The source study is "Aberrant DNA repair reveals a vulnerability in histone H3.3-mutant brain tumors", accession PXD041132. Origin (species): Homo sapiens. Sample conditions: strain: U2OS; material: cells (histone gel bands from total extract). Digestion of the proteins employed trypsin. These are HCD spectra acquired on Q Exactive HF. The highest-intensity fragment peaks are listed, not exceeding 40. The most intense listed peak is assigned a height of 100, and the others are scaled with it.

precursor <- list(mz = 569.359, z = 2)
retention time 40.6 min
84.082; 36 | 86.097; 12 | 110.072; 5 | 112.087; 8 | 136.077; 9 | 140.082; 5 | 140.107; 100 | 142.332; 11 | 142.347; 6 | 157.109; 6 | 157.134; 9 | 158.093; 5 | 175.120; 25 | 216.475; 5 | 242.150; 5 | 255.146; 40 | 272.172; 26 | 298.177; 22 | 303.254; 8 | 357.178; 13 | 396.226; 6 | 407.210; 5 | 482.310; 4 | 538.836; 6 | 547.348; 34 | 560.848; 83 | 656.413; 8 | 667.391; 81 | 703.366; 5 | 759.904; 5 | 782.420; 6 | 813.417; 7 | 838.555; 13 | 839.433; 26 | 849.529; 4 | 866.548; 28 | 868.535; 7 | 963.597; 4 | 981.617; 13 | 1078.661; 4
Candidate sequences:
1) RLK(prop)TTPLPR: 90%
Mods: propionylation on K3
Molecular formula: C51H92N16O13
Monoisotopic mass: 1136.7030 Da
Intensity explained: 41%
Bonds covered: 5 of 8
Species: Homo sapiens
Order not shown by the fragments: K3-T5, P6-L7
Annotated peaks:
* 86.10 = immonium L/I
* 112.09 = immonium R-NH3
* 157.11 = y1-H2O
* 158.09 = y1-NH3
* 175.12 = y1
* 255.15 = y2-NH3
* 272.17 = y2
* 482.31 = y4
* 560.85 = prec-NH3²⁺
* 656.41 = b5
* 838.56 = a7
* 849.53 = b7-NH3
* 866.55 = b7
* 868.54 = y7
* 963.60 = b8
* 981.62 = y8